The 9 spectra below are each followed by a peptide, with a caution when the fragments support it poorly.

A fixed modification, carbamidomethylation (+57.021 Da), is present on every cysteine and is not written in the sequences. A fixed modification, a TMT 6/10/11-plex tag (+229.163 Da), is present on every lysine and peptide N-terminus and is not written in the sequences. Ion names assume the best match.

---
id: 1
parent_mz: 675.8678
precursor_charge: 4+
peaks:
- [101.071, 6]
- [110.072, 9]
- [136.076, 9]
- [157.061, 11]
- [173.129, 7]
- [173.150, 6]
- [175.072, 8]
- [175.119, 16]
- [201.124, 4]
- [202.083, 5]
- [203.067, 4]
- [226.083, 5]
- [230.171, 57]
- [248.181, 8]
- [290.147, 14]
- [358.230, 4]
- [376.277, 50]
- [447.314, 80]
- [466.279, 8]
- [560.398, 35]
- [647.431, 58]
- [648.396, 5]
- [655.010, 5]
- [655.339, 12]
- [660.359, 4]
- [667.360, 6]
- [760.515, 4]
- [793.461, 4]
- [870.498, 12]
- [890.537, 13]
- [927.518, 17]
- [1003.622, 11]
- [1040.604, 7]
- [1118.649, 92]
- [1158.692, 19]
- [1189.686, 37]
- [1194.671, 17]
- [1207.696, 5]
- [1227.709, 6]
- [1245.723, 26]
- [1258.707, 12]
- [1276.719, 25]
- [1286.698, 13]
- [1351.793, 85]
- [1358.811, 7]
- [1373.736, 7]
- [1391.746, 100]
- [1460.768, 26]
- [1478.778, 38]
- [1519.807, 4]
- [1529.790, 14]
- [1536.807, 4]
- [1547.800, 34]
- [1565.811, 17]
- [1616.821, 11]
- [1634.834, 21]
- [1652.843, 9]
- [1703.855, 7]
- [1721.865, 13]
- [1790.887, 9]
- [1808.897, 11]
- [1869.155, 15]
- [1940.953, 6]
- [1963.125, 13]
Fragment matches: y1 = 376.277, y2 = 447.314, y3 = 560.398, y4 = 647.431, y5 = 760.515, b4 = 890.537, b5 = 1003.622, b6 = 1118.649, b7 = 1189.686, b8 = 1276.719, b9 = 1391.746, b10 = 1478.778, b11 = 1565.811, b12 = 1652.843, b15 = 1940.953, b8-H2O = 1258.707, b9-H2O = 1373.736, b10-H2O = 1460.768, b11-H2O = 1547.800, b12-H2O = 1634.834, b13-H2O = 1721.865, b14-H2O = 1808.897, int SS-H2O = 157.061, int LS-CO = 173.129, int SS = 175.072, int LS = 201.124, int SN = 202.083, int SD = 203.067, intact tag = 230.171
Likeliest peptide: KSSELDASDSSSSSNLSLAK
Est. probability: 99%
Protein match: MAP/microtubule affinity-regulating kinase 3 (MARK3, P27448); Residues: 367-386; Order not fixed by the main ion series: K1-E4, S13-N15

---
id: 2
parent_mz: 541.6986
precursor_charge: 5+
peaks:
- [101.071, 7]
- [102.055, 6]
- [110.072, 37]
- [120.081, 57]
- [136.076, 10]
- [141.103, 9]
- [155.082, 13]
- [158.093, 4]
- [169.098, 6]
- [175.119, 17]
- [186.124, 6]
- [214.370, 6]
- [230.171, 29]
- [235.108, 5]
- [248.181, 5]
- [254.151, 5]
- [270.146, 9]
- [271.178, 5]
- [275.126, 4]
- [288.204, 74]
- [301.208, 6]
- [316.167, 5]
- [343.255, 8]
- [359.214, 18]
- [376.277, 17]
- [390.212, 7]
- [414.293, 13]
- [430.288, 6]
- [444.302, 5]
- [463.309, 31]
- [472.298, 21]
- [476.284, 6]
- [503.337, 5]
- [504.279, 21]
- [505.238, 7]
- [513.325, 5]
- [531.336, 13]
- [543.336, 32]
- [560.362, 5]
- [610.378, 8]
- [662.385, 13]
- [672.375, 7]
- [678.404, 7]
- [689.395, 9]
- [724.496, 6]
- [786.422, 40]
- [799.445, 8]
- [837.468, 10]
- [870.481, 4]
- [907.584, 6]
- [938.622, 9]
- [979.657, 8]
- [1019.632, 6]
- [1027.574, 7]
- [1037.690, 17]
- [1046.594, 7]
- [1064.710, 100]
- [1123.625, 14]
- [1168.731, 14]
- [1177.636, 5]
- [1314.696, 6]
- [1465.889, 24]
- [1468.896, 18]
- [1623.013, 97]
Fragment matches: y1 = 175.119, y4 = 476.284, y6 = 662.385, y7 = 799.445, y8 = 870.481, y11 = 1123.625, b1 = 343.255, b2 = 430.288, b3 = 531.336, b4 = 678.404, b8 = 1177.636, b9 = 1314.696, y1-NH3 = 158.093, b3-H2O = 513.325, a3 = 503.337, int PGV = 254.151, immonium Q = 101.071, immonium H = 110.072, immonium F = 120.081, intact tag = 230.171
Likeliest peptide: LSTFPQHHHPGIPGVAHSVISTR
Est. probability: 99%
Protein match: Nuclear factor 1 B-type (NFIB, O00712); Residues: 336-358; Order not fixed by the main ion series: P5-H8, P10-I12, P13-V15, S18-V19, I20-T22

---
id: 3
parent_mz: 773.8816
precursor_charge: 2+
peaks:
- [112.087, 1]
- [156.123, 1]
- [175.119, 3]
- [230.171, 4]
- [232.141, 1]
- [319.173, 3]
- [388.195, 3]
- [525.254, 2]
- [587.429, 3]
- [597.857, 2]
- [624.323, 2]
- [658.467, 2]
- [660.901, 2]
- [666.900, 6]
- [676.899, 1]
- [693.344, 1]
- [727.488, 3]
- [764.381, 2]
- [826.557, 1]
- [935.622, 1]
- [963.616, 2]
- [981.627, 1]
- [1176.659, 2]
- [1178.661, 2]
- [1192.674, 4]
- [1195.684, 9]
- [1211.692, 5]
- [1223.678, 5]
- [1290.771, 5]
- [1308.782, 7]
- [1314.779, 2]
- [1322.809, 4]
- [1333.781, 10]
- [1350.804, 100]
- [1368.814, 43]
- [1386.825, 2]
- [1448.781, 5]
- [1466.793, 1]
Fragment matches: y1 = 175.119, y2 = 232.141, y3 = 319.173, b1 = 587.429, b2 = 658.467, y4-H3PO4 = 388.195, y5-H3PO4 = 525.254, y6-H3PO4 = 624.323, b3-H3PO4 = 727.488, b4-H3PO4 = 826.557, b5-H3PO4 = 963.616, immonium R-NH3 = 112.087, intact tag = 230.171
Likeliest peptide: KAS[Phospho]VHS[Phospho]SGR
Est. probability: 85%
Next best: another sequence or form (15%)
Protein match: FACT complex subunit SPT16 (SUPT16H, Q9Y5B9); Residues: 1021-1029; Order not fixed by the main ion series: S3-S6

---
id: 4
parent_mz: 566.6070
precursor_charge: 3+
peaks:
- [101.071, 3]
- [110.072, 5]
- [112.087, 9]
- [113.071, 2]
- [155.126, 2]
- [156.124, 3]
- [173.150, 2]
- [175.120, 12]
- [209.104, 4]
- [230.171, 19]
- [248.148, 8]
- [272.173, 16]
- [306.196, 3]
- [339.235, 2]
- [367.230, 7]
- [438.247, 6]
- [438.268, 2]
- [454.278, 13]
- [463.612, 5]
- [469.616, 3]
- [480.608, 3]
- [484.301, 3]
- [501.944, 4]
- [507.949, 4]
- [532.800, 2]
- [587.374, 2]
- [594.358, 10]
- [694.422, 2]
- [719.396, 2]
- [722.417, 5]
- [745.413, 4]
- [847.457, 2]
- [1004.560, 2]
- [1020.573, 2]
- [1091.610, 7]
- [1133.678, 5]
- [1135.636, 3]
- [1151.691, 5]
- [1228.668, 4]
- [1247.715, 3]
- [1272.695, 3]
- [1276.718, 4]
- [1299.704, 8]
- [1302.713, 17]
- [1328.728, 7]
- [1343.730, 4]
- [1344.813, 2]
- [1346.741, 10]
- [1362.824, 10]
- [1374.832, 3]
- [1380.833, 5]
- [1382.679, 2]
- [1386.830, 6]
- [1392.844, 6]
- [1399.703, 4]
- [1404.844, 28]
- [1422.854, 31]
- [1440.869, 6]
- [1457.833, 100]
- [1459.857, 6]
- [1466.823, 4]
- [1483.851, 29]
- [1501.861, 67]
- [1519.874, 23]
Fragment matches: y1 = 175.120, b1 = 367.230, b2 = 438.268, b3^2 = 248.148, b4 = 594.358, b5 = 722.417, y4-H3PO4 = 454.278, a1 = 339.235, a5 = 694.422, immonium Q = 101.071, immonium H = 110.072, immonium R-NH3 = 112.087, intact tag = 230.171
Likeliest peptide: HAGVQTS[Phospho]RPIS[Phospho]R
Est. probability: 55%
Next best: HAGVQT[Phospho]SRPIS[Phospho]R (35%); another sequence or form (10%)
Too few site-determining ions to place the modification firmly.
Protein match: Cerebellar degeneration-related protein 2-like (CDR2L, Q86X02); Residues: 383-394

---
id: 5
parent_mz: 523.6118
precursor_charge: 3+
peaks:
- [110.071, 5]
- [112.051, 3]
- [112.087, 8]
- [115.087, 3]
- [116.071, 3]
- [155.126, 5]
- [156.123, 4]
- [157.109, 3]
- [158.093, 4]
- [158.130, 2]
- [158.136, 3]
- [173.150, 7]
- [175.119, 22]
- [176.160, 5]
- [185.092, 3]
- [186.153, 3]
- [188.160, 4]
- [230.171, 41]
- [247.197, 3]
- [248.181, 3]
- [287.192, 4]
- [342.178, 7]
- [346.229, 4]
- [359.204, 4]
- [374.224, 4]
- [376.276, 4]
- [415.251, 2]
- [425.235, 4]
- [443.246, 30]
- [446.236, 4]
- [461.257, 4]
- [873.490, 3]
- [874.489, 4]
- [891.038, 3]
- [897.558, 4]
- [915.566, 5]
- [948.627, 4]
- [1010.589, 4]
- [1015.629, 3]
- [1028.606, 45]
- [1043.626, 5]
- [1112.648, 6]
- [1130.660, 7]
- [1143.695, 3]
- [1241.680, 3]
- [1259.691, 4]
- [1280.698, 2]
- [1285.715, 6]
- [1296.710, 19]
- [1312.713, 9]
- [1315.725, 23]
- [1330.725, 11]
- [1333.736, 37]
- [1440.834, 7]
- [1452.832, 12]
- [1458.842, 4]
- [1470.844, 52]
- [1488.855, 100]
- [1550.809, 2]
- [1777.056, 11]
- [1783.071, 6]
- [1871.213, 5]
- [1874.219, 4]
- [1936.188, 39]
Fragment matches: y1 = 175.119, y3 = 359.204, b1 = 287.192, b2 = 374.224, b3 = 461.257, b5 = 915.566, b6 = 1043.626, y1-H2O = 157.109, y1-NH3 = 158.093, y3-NH3 = 342.178, y7-H3PO4 = 1010.589, b3-H2O = 443.246, b5-H2O = 897.558, b7-H3PO4 = 1112.648, a2 = 346.229, a6 = 1015.629, immonium R-NH3 = 112.087, intact tag = 230.171
Likeliest peptide: GSSPKQS[Phospho]PSR
Est. probability: 80%
Next best: GSS[Phospho]PKQSPSR (15%)
Too few site-determining ions to place the modification firmly.
Protein match: Catenin delta-2 (CTNND2, Q9UQB3); Residues: 297-306

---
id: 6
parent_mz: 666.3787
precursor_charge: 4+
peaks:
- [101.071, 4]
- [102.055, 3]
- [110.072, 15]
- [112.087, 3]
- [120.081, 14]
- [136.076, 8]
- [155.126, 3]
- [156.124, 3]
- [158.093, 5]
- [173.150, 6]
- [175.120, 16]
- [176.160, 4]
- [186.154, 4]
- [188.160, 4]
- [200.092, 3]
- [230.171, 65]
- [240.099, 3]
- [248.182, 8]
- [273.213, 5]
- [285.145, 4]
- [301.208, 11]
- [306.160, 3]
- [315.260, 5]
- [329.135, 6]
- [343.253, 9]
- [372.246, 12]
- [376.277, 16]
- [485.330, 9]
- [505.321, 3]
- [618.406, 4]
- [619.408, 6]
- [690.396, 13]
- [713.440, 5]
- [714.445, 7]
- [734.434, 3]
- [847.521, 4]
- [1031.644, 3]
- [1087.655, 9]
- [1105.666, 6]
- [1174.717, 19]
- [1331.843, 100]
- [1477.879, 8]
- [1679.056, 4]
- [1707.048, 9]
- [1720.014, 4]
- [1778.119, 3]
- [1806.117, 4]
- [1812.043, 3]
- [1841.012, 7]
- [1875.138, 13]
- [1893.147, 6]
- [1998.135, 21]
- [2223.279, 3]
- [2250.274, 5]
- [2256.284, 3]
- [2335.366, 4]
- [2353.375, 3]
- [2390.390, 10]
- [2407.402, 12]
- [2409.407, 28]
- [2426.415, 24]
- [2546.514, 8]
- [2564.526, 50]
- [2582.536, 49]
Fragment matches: y1 = 175.120, y6 = 690.396, b1 = 343.253, b7 = 1105.666, b10 = 1707.048, b11 = 1806.117, y1-NH3 = 158.093, b7-H2O = 1087.655, b12-H3PO4 = 1875.138, a1 = 315.260, a10 = 1679.056, a11 = 1778.119, immonium R-NH3 = 112.087, immonium F = 120.081, intact tag = 230.171
Likeliest peptide: ISSGKSSPFKVS[Phospho]PLTFGR
Est. probability: 85%
Next best: another sequence or form (15%)
Protein match: Caveolae-associated protein 2 (CAVIN2, O95810); Residues: 282-299; Order not fixed by the main ion series: S2-S7, P8-K10, P13-G17

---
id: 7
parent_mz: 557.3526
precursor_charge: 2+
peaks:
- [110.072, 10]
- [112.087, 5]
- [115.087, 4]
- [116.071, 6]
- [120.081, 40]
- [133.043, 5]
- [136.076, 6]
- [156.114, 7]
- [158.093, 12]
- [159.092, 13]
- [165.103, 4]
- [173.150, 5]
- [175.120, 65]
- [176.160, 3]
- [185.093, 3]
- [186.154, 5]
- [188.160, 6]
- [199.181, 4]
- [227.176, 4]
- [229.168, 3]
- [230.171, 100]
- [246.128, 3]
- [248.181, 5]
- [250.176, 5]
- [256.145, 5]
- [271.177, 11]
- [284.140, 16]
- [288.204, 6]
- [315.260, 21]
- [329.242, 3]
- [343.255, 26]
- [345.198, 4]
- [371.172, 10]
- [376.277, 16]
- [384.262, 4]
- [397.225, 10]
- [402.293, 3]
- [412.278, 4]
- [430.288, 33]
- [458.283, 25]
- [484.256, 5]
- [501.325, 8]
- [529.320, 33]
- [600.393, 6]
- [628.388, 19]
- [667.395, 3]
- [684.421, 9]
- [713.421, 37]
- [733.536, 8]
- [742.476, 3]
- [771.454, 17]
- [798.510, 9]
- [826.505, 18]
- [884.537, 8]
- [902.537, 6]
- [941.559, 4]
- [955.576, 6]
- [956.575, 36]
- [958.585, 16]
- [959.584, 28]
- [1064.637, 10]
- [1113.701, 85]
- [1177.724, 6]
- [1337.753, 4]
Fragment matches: y1 = 175.120, y2 = 288.204, y5 = 684.421, y6 = 771.454, b1 = 343.255, b2 = 430.288, b4 = 713.421, b5 = 826.505, y1-NH3 = 158.093, y2-NH3 = 271.177, y3-NH3 = 384.262, y5-NH3 = 667.395, b2-H2O = 412.278, a1 = 315.260, a2 = 402.293, a5 = 798.510, parent = 1113.701, int SPW = 371.172, int PWL = 397.225, int SPWL = 484.256, immonium R-NH3 = 112.087, immonium W = 159.092, intact tag = 230.171
Likeliest peptide: ISPWLLR
Est. probability: 95%
Protein match: DNA-directed RNA polymerase II subunit RPB1 (POLR2A, P24928); Residues: 1207-1213; Order not fixed by the main ion series: P3-W4

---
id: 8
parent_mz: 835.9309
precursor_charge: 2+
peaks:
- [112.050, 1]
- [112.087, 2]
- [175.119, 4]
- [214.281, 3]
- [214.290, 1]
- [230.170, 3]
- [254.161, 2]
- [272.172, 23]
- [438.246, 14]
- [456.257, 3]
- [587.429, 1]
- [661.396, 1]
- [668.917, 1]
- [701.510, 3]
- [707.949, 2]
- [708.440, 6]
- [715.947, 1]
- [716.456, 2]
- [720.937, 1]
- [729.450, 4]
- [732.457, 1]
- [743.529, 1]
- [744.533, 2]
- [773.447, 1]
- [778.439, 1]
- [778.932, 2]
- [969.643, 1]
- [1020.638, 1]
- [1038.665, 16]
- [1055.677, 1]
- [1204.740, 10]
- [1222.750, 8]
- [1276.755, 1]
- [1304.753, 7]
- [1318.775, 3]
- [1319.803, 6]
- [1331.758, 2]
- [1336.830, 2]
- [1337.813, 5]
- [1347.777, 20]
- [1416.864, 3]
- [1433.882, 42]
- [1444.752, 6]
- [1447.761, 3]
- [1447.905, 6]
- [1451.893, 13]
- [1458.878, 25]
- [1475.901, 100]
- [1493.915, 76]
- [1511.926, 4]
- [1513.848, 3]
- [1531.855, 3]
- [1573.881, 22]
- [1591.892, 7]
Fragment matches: y1 = 175.119, y2 = 272.172, b1 = 587.429, b2 = 743.529, y2-H2O = 254.161, y4-H3PO4 = 438.246, immonium R-NH3 = 112.087, intact tag = 230.170
Likeliest peptide: KRPQS[Phospho]PS[Phospho]PR
Est. probability: 90%
Protein match: Protein SCAF11 (SCAF11, Q99590); Residues: 812-820; Order not fixed by the main ion series: P3-S7

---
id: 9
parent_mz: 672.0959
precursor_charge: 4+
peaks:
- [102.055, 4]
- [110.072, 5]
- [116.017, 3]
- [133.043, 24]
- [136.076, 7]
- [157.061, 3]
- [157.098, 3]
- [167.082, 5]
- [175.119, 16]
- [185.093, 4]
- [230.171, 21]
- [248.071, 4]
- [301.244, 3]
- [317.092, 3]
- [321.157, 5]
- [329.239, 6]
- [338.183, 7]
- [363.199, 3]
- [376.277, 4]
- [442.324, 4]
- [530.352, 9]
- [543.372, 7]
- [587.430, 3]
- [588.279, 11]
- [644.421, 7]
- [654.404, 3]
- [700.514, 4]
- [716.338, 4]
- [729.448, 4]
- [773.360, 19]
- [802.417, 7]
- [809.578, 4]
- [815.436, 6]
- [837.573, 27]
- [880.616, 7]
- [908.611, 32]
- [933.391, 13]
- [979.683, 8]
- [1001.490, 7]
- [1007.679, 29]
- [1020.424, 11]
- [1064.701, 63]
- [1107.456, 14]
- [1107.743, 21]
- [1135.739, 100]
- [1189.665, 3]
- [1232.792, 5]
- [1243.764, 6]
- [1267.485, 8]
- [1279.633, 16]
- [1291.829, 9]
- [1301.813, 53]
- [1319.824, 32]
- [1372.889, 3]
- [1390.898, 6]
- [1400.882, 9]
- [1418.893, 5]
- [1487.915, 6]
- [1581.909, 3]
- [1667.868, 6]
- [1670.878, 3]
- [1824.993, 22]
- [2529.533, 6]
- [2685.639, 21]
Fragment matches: y1 = 175.119, y2 = 338.183, y4 = 588.279, y5 = 716.338, y6 = 773.360, y7 = 933.391, y8 = 1020.424, y9 = 1107.456, y10 = 1267.485, b1 = 587.430, b2 = 700.514, b3 = 837.573, b4 = 908.611, b5 = 1007.679, b6 = 1064.701, b7 = 1135.739, b8 = 1232.792, b9 = 1319.824, b10 = 1418.893, y2-NH3 = 321.157, b9-H2O = 1301.813, b10-H2O = 1400.882, a3 = 809.578, a4 = 880.616, a5 = 979.683, a7 = 1107.743, a9 = 1291.829, a10 = 1390.898, int VG = 157.098, int PS-H2O = 167.082, int PS = 185.093, int CS = 248.071, immonium H = 110.072, immonium C(cam) = 133.043, immonium Y = 136.076, intact tag = 230.171
Likeliest peptide: KIHAVGAPSVCSSCGQSYYR
Est. probability: 99%
Protein match: Zinc finger protein 787 (ZNF787, Q6DD87); Residues: 337-356; Order not fixed by the main ion series: S17-Y18

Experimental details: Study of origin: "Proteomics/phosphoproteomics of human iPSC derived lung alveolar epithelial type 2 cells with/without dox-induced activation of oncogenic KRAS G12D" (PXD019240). Organism(s): Homo sapiens. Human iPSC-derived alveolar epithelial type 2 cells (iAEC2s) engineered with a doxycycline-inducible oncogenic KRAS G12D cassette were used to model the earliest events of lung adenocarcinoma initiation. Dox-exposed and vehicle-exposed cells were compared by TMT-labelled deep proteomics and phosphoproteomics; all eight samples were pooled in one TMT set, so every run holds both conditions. The digesting enzyme was trypsin. Data acquired on Q Exactive HF-X. Charge deconvolution was applied to those fragments whose charge was readable.